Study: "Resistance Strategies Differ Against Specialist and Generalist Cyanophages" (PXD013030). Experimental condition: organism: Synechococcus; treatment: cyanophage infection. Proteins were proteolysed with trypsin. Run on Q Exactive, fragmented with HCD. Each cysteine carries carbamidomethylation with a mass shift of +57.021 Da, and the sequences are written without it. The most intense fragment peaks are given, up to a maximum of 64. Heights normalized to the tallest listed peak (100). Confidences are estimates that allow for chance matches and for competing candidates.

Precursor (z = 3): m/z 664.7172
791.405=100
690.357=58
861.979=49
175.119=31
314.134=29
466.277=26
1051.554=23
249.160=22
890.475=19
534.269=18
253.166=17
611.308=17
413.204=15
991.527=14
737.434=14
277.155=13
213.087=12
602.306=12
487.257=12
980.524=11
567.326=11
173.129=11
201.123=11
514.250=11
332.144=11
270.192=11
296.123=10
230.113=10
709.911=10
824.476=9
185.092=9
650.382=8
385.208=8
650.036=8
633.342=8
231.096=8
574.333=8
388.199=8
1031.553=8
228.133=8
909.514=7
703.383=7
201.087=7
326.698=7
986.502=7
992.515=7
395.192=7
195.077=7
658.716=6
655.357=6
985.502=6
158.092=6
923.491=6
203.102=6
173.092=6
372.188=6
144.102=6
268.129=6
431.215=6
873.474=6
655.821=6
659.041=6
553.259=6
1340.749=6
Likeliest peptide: LRPERPLVGTGLETQVAR, highly likely
Modifications: none; Elemental formula: C86H150N28O26; Precursor mass error: +1.1 ppm; Intensity explained: 23%; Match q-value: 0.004; Observed mass: 1991.130 Da; Cleavage: one end was not made by the enzyme; Residues the ladder does not order: L1-R2, P3-R5, P6-V8, G9-T10, G11-L12, T14-Q15, V16-A17
Matched peaks: y1-NH3 158.092, y1 175.119, b2-NH3 253.166, b2 270.192, b5^2+ 326.698, y5 574.333, parent-H2O^3+ 658.716, parent-NH3^3+ 659.041, y6 703.383, b13^2+ 709.911, b15^2+ 824.476, y16^2+ 861.979, y8 873.474, b17^2+ 909.514, y10 1031.553, y13 1340.749